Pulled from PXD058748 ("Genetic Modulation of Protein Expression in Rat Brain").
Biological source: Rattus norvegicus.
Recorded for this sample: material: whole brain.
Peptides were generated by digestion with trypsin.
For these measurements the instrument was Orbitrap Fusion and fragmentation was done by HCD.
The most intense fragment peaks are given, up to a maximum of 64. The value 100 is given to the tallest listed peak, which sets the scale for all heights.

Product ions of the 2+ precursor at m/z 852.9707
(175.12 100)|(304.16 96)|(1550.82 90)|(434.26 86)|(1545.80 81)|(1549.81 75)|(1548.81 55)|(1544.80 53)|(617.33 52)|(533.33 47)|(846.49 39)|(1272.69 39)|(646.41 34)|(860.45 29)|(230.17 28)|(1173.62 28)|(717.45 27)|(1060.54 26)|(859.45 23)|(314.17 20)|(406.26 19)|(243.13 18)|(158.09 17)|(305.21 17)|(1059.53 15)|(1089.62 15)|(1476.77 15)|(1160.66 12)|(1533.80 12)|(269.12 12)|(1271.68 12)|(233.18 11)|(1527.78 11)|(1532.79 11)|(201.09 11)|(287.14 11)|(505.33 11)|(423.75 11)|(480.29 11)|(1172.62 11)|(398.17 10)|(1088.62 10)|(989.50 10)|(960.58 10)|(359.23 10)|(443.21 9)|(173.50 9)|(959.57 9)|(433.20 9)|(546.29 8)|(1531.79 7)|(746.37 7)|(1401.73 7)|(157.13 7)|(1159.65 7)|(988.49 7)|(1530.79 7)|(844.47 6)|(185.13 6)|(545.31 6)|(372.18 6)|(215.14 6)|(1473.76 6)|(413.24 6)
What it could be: {"[TMTpro]-EVLAELEALEER": "secure, 99%"}
Modifications: a TMTpro tag on the N-terminus
Calculated mass: 1703.9266 Da
Precursor error: +0.1 ppm
Bonds covered: 11 of 11
Neutral mass: 1703.927 Da
Identified fragments: y1 (175.12), y2 (304.16), b1 (434.26), y5 (617.33), b2 (533.33), b5 (846.49), b3 (646.41), b4 (717.45), y7 (859.45), internal LAE (314.17), a1 (406.26), internal EL (243.13), y1-NH3 (158.09), whole tag (305.21), y9 (1059.53), y11 (1271.68), internal AE (201.09), y2-NH3 (287.14), a2 (505.33), y10 (1172.62), b7 (1088.62), b6 iso1 (960.58), internal AELE (443.21), b6 (959.57), y3 (433.20), y4 (546.29), y6 (746.37), internal LA-CO (157.13), b8 (1159.65), y8 (988.49), internal LA (185.13), internal ELE (372.18), internal EL-CO (215.14), internal VLAE (413.24)